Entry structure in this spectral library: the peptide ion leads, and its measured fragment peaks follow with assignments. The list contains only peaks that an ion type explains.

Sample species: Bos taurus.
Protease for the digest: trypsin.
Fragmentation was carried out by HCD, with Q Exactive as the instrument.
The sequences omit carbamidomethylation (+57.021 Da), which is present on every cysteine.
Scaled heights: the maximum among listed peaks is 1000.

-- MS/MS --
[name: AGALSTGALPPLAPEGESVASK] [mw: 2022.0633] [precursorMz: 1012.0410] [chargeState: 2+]
mass/charge	relative abundance	ion
200.103	25	b3
305.182	20	y3
313.187	37	b4
382.213	16	b5-H2O
483.256	45	b6-H2O
540.277	40	b7-H2O
558.287	22	b7
584.299	22	y12-NH3++
611.313	131	b8-H2O
629.327	119	b8
641.337	60	y13++
677.345	22	y7
714.418	42	a9
724.401	110	b9-H2O
742.411	101	b9
903.442	142	y9
974.474	52	y10
1184.611	65	y12
1263.648	28	y13-H2O
1281.669	1000	y13
1394.753	72	y14
1522.805	40	y16
Confidence: 99%

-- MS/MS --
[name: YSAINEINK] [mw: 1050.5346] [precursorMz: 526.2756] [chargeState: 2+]
mass/charge	relative abundance	ion
147.113	345	y1
223.108	768	a2
233.092	393	b2-H2O
251.103	368	b2
261.156	325	y2
304.129	375	b3-H2O
322.141	92	b3
357.179	146	internal INE
374.242	136	y3
428.213	236	internal AINE
503.285	130	y4
617.328	541	y5
730.411	455	y6
801.450	1000	y7
888.480	792	y8
Confidence: 99%

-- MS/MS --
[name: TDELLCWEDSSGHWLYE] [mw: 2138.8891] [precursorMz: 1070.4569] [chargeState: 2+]
mass/charge	relative abundance	ion
217.082	484	b2
311.123	393	y2
346.124	1000	b3
358.161	187	internal DEL
431.214	162	a4
441.200	161	b4-H2O
459.209	880	b4
544.300	137	a5
554.281	142	b5-H2O
572.296	239	b5
732.322	99	b6
747.342	96	y5
891.401	116	y7
978.436	135	y8
1093.464	220	y9
1222.498	222	y10
1408.580	363	y11
1568.614	520	y12
1681.698	265	y13
Confidence: 99%

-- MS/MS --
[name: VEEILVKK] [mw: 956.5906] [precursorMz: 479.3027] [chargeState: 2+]
mass/charge	relative abundance	ion
147.113	667	y1
201.123	1000	a2
229.119	720	b2
275.209	181	y2
358.162	214	b3
374.278	150	y3
420.765	175	y7-H2O++
487.360	263	y4
600.444	245	y5
729.487	814	y6
858.530	464	y7
Confidence: 99%